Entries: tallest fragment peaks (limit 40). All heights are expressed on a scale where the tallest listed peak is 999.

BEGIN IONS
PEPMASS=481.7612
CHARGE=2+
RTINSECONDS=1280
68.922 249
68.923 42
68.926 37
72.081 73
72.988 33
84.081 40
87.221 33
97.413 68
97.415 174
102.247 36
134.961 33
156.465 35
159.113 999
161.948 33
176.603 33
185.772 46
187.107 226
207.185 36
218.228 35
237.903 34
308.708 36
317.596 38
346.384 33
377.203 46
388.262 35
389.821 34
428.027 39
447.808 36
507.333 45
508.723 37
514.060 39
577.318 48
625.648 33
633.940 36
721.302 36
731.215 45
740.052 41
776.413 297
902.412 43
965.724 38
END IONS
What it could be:
- SVAQSLTEK, 90%
Mods: none
Chemical formula: C40H71N11O16
Precursor mass error: -0.2 ppm
Matched intensity: 52%
Bonds covered: 3 of 8
Observed mass: 961.508 Da
Residues whose order the peaks leave open: S1-V2, A3-Q4, S5-L6, T7-K9
Marked peaks: a2 = 159.113; y7 = 776.413; b2 = 187.107; V immonium = 72.081; y5 = 577.318; y3 = 377.203; K-NH3 immonium = 84.081

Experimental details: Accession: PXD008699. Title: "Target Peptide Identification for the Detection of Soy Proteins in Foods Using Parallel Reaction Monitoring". Organism(s): Glycine max. Experimental condition: material: seed (soy ingredient); extract: Tris-HCl urea DTT PVPP buffer, tryptic digest. The peptides result from digestion with trypsin. The spectra come from Q Exactive, and fragmentation was by HCD.